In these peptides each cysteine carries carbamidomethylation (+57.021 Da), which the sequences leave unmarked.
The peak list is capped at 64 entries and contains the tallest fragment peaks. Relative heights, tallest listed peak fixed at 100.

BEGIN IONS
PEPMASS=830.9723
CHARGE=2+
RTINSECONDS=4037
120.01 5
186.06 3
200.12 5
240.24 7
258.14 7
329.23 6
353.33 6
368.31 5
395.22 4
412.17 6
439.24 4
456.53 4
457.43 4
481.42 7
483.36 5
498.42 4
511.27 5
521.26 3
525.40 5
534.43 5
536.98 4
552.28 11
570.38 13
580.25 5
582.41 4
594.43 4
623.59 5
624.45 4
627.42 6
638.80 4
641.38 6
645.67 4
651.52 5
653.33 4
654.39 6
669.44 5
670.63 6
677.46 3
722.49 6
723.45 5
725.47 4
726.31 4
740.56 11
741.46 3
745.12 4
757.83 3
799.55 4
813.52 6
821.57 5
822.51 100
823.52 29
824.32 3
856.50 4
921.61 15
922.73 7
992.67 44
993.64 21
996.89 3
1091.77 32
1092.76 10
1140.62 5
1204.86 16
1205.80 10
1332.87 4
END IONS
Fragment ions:
b3-H2O	240.24
b3	258.14
b4	329.23
b6-H2O	552.28
b6	570.38
b7-H2O	651.52
y6	654.39
b7	669.44
b8-H2O	722.49
y7	725.47
b8	740.56
b8 13C	741.46
b9-H2O	821.57
y8	822.51
y8 13C	823.52
y9	921.61
y9 13C	922.73
y10	992.67
y10 13C	993.64
y11	1091.77
y11 13C	1092.76
y12	1204.86
b13	1205.80
y13	1332.87
First choice: ASVAQLVAVPAPTPSPR
Estimated probability: 0.99
Modified residues: none
Formula: C74H125N21O22
Backbone bonds with an ion: 10 of 16
Source protein: Uncharacterized protein (TGME49_239800, S8F4N2)
Residues the ladder does not order: A1-V3, P12-T13, P14-R17

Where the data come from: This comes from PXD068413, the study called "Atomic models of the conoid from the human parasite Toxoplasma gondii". Organism of origin: Toxoplasma gondii. Proteolysis: trypsin. Instrument used: Orbitrap Eclipse. The fragment scans are low resolution (about ±0.5 m/z).